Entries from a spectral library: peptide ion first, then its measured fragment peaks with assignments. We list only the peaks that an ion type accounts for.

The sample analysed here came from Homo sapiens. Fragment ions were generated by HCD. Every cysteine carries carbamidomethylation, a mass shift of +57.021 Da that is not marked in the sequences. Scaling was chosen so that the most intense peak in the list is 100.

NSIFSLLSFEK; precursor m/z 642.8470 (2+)
(120.081, 88) imm. F
(129.103, 44) y1-H2O
(130.086, 12) y1-NH3
(147.113, 19) y1
(173.129, 15) internal SI-CO
(174.088, 18) a2
(201.124, 15) internal SI
(202.083, 35) b2
(207.113, 13) internal FS-CO
(233.165, 20) internal IF-CO
(235.108, 7) internal FS
(261.161, 14) internal IF
(297.157, 37) b3-H2O
(298.139, 7) b3-NH3
(315.167, 63) b3
(423.226, 7) y3
(510.259, 33) y4
(623.341, 20) y5
(823.462, 46) y7
(970.526, 100) y8
(1083.607, 28) y9
Confidence in the match: 0.99